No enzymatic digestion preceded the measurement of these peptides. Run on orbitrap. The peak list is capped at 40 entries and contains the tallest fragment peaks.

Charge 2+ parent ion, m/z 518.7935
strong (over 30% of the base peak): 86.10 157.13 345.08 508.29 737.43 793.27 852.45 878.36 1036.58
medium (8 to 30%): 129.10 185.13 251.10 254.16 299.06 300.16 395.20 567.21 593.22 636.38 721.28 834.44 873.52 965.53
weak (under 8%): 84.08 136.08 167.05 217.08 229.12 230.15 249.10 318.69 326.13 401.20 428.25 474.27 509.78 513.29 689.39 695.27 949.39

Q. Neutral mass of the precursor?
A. Neutral mass: 1035.572 Da; formula: (m/z − 1.00728) × 2.

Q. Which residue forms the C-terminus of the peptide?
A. That is tyrosine (Y).

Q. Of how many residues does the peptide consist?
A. 9 residues in total.

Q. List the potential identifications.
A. ALDTKIGRY
Confidence: very high

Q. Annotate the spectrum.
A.
mz,ion
395.20,y3
508.29,y4
636.38,y5
318.69,y5^2+
737.43,y6
852.45,y7
185.13,b2
300.16,b3
401.20,b4
428.25,b8^2+
834.44,y7-18
474.27,y8-18^2+
157.13,a2
509.78,prec-18^2+
1036.58,prec
217.08,internal DT
229.12,internal LD
230.15,internal TK
84.08,immonium K-17
86.10,immonium L/I
136.08,immonium Y

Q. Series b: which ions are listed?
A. b2, b3, b4 and b8.

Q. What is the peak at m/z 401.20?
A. The identity of the m/z 401.20 peak is b4: the first 4 residues (ALDT), charge 1+.